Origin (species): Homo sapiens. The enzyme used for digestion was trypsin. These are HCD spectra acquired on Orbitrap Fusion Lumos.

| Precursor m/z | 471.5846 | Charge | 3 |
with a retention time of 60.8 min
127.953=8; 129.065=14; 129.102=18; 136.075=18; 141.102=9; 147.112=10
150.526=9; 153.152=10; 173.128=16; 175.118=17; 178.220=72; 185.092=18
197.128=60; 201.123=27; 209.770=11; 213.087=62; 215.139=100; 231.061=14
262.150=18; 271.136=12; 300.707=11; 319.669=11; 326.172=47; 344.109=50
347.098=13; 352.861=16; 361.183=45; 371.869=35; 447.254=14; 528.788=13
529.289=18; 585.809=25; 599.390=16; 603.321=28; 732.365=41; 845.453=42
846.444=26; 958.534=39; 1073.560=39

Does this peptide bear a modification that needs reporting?
Yes, modified as follows: a diglycine remnant of ubiquitin on K8.

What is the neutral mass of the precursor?
Mass (neutral) 1411.732 Da, computed as (m/z − 1.00728) × 3.

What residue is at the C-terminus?
It is arginine (R).

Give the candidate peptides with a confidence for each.
EIPDLLEK[+114.0429]GER
Conf.: confident
Close rivals: none

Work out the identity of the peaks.
y1 = 175.118, y3 = 361.183, y4 = 603.321, y5 = 732.365, y6 = 845.453, y7 = 958.534, y8 = 1073.560, y9(2+) = 585.809, a2 = 215.139, internal IPD = 326.172

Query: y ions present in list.
y1, y3, y4, y5, y6, y7, y8 and y9.

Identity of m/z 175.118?
m/z 175.118 is assigned as y1, that is, the last residue (R), charge 1+.